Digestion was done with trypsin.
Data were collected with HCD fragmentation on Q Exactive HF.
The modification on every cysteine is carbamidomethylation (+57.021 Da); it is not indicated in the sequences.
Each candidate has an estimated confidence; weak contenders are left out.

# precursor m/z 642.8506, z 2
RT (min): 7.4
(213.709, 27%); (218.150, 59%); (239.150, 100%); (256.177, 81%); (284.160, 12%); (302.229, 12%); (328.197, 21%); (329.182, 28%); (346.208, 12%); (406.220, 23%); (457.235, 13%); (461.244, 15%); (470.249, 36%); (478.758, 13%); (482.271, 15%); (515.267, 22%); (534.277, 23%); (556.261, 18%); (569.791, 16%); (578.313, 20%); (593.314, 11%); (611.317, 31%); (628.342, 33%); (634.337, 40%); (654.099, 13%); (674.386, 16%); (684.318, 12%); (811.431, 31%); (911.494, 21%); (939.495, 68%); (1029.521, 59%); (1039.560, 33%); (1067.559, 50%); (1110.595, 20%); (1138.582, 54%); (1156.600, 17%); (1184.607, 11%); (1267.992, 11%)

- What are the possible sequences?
  1. VRPEEK[+72.0211]QQAK, probability 0.90

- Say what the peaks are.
  y2+ +AK (218.15) | y3+ +Q (346.21) | y5+ +K[+72.0211]Q (674.39) | y8+ +PEE (1029.52) | y8++ (515.27) | y9++ +R (593.31) | b2+ +VR (256.18) | b4+ +PE (482.27) | b5+ +E (611.32) | b6+ +K[+72.0211] (811.43) | b6++ (406.22) | b7+ +Q (939.50) | b7++ (470.25) | b8+ +Q (1067.56) | b8++ (534.28) | b9+ +A (1138.58) | b9++ (569.79) | y3-H2O+ (328.20) | y3-NH3+ (329.18) | y4-NH3+ (457.24) | b2-NH3+ (239.15) | b7-H2O++ (461.24) | a7+ (911.49) | a8+ (1039.56) | a9+ (1110.60) | prec-NH3++ (634.34) | internal PEEK[+72.0211] (556.26) | internal PEEK[+72.0211]Q (684.32)

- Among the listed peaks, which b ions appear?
  b2, b4, b5, b6, b7, b8 and b9.